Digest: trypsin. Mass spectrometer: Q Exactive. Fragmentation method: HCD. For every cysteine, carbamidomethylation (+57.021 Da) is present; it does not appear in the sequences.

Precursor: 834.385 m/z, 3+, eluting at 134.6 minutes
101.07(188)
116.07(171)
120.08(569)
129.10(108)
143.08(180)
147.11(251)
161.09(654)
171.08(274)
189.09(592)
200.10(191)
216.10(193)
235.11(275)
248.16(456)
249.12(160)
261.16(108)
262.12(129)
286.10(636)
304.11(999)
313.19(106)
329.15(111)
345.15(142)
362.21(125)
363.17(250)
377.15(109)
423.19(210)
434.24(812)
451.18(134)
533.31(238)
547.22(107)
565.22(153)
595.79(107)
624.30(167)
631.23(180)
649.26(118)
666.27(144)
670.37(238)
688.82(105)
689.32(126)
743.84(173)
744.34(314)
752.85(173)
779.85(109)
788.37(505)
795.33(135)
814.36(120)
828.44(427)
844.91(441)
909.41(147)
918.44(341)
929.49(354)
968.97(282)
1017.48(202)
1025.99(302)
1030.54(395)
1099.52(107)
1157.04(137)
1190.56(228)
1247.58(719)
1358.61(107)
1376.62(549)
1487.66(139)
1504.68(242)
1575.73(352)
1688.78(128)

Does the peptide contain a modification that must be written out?
Nope.

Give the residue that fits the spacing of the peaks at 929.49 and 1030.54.
The gap equals 101.05 and corresponds to threonine (T), which has a residue mass of 101.05.

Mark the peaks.
| m/z | ion |
|---|---|
| 304.11 | b3 |
| 434.24 | y3 |
| 1247.58 | y11 |
| 161.09 | a2 |
| 286.10 | b3-H2O |
| 189.09 | b2 |
| 120.08 | F immonium |
| 1376.62 | y12 |
| 788.37 | y14++ |
| 248.16 | y2 |
| 844.91 | y15++ |
| 828.44 | y7 |
| 1030.54 | y9 |
| 929.49 | y8 |
| 1575.73 | y14 |
| 918.44 | y16++ |
| 744.34 | y13-NH3++ |
| 1025.99 | y18++ |
| 968.97 | y17++ |
| 171.08 | b2-H2O |
| 147.11 | y1 |
| 363.17 | internal-FNT |
| 1504.68 | y13 |
| 533.31 | y4 |
| 670.37 | y5 |
| 1190.56 | y10 |
| 423.19 | a4 |
| 1017.48 | y18-NH3++ |
| 216.10 | internal-NT |
| 200.10 | internal-AQ |
| 101.07 | Q immonium |
| 743.84 | y13-H2O++ |
| 752.85 | y13++ |
| 116.07 | y2-NH3++ |
| 624.30 | y11++ |
| 249.12 | internal-TF |
| 565.22 | b5 |
| 666.27 | b6 |
| 345.15 | internal-FNT-H2O |
| 1487.66 | y13-NH3 |
| 1157.04 | y20++ |
| 795.33 | b7-H2O |
| 451.18 | b4 |
| 262.12 | internal-FN |
| 689.32 | y12++ 13C |
| 362.21 | internal-TFL |
| 329.15 | internal-AQE |
| 377.15 | internal-DFN |
| 779.85 | y14-NH3++ |
| 261.16 | internal-FL |
| 129.10 | y1-H2O |
| 1099.52 | y19++ |
| 547.22 | b5-H2O |
| 595.79 | y10++ |
| 1358.61 | y12-H2O |
| 313.19 | internal-LAQ |
| 688.82 | y12++ |

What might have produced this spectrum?
TSDFNTFLAQEGCTTGTHVWTK (prob. 99%)

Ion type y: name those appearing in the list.
y1, y2, y3, y4, y5, y7, y8, y9, y10, y11, y12, y13, y14, y15, y16, y17, y18, y19 and y20.